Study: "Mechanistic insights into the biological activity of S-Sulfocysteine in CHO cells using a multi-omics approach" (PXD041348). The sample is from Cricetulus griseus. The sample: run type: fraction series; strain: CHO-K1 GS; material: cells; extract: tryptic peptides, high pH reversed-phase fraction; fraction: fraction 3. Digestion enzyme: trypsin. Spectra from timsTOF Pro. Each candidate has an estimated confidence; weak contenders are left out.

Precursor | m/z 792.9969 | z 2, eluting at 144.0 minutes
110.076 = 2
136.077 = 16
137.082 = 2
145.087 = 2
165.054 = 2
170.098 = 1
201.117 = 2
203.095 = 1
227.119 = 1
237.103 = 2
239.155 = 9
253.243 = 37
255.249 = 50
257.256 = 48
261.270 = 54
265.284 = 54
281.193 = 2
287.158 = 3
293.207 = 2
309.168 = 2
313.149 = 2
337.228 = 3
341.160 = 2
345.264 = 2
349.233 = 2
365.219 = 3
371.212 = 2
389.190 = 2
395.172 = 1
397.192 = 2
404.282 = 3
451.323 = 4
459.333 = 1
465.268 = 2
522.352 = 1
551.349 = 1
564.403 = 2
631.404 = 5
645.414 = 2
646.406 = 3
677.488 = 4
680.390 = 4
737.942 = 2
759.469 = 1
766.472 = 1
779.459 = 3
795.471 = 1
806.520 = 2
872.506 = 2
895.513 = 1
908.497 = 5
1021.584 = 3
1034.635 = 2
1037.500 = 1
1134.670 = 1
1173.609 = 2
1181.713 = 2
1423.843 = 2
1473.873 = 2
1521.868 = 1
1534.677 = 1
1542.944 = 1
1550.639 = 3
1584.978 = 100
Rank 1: (+304.21)-VFEVELLK(+304.21)
Conf.: 90%
Other candidates: none
Calculated mass: 1583.9784 Da; Mass error: +0.5 ppm; Matched intensity: 28%; Cleavages seen: 7 of 7; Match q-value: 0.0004; Source protein: peptidylprolyl isomerase (Fkbp2, A0A9J7GU62); Protein positions: 316-323; Species: Cricetulus griseus; Observed mass: 1583.979 Da; Termini: one end was not made by the enzyme
Ion assignments:
- y1 +K(+304.21), 451.32
- y2 +L, 564.40
- y3 +L, 677.49
- y4 +E, 806.52
- y6 +EV, 1034.64
- y7 +F, 1181.71
- b1 +(+304.21)-V, 404.28
- b2 +F, 551.35
- b3 +E, 680.39
- b4 +V, 779.46
- b5 +E, 908.50
- b6 +L, 1021.58
- b7 +L, 1134.67
- p, 1584.98